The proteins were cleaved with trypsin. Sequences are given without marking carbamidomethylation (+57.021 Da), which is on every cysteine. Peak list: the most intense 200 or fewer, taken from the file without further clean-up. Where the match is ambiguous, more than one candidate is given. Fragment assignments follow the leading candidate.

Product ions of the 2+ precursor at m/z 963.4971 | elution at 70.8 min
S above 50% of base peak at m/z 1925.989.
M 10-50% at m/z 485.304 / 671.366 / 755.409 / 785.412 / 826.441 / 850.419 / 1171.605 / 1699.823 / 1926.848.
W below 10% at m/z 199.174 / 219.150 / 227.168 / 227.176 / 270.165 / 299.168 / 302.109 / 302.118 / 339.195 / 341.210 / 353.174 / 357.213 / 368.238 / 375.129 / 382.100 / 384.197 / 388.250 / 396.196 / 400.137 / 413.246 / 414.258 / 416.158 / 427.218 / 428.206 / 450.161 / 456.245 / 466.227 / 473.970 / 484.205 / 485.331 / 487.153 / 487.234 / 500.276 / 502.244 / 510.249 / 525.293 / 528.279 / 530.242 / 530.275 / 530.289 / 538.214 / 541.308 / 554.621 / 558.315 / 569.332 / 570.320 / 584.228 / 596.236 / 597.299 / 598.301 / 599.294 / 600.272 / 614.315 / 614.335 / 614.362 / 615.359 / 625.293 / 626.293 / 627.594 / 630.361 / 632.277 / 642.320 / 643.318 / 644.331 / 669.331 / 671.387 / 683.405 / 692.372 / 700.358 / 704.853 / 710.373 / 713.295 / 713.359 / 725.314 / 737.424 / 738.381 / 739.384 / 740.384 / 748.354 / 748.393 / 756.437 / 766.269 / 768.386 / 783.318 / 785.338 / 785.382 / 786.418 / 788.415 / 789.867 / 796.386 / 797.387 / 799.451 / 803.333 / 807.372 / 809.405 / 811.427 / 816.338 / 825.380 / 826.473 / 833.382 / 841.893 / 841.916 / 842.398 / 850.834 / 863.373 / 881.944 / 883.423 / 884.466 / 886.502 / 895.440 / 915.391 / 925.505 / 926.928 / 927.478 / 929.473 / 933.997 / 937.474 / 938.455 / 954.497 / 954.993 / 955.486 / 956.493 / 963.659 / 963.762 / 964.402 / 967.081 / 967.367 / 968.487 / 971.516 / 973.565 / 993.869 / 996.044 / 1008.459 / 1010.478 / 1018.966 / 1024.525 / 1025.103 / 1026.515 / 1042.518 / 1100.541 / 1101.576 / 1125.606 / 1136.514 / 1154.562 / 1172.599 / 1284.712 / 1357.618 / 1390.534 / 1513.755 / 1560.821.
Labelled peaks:
y4 388.25
y5 485.30
y6 614.36
y7 671.37
y8 785.41
y9 884.47
y10 971.52
y11 1100.54
y12 1171.61
y15 1513.76
y16 1699.82
y16++ 850.42
b2 227.18
b3 413.25
b4 528.28
b5 642.32
b6 755.41
b7 826.44
b8 955.49
b9 1042.52
y8-NH3 768.39
y12-NH3 1154.56
y16-NH3++ 841.92
b5-NH3 625.29
b6-NH3 738.38
b7-NH3 809.41
b8-H2O 937.47
b8-NH3 938.46
b9-H2O 1024.53
precursor-H2O++ 954.50
precursor 1925.99
internal-NLA 299.17
internal-WDN 416.16
b5-NH3 isotope 626.29
b5 isotope 643.32
b6-NH3 isotope 739.38
b6-NH3 2nd isotope 740.38
y8 isotope 786.42
precursor-H2O++ isotope 954.99
b8 isotope 956.49
y12 isotope 1172.60
Suggested sequence: LIWDNLAESVNGEPGLAK (firm, 99%)
Calculated monoisotopic mass: 1924.9894 Da
Error: -5.1 ppm
Explained intensity: 63%
Cleavages seen: 13 of 17
Precursor neutral mass: 1924.980 Da